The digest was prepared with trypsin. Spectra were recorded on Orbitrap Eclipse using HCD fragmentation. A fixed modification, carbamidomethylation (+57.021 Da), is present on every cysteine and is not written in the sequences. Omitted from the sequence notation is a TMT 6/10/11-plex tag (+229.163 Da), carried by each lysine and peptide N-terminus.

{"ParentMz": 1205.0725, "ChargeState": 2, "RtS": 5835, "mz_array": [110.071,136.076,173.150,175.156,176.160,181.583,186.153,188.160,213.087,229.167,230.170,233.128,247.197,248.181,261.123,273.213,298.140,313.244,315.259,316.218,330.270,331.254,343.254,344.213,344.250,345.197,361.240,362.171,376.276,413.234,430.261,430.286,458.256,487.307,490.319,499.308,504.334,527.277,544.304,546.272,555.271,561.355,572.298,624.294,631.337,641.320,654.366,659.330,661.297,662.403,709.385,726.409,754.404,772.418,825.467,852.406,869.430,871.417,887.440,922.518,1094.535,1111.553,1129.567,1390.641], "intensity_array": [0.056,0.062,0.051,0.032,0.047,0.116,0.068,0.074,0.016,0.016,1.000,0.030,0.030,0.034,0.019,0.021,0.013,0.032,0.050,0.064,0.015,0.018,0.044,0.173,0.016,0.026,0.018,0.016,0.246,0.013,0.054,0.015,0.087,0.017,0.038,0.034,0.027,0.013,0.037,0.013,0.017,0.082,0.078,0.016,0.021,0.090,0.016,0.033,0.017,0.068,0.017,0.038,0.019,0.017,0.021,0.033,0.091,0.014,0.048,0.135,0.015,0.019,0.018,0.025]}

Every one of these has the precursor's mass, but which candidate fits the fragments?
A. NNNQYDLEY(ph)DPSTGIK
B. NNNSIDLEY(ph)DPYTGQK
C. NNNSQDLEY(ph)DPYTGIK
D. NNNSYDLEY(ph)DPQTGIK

B, i.e. NNNSIDLEY(ph)DPYTGQK.

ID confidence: 99%
What each peak is: 136.076: Y immonium, 213.087: int. DP, 230.170: intact tag, 233.128: int. PY-CO, 261.123: int. PY, 316.218: a1+, 344.213: b1+, 362.171: int. PYT, 376.276: y1+, 430.261: a2+, 458.256: b2+, 487.307: y2-NH3+, 504.334: y2+, 544.304: a3+, 555.271: b3-NH3+, 561.355: y3+, 572.298: b3+, 631.337: a4+, 641.320: b4-H2O+, 659.330: b4+, 662.403: y4+, 754.404: b5-H2O+, 772.418: b5+, 825.467: y5+, 869.430: b6-H2O+, 887.440: b6+, 922.518: y6+, 1111.553: b8-H2O+, 1129.567: b8+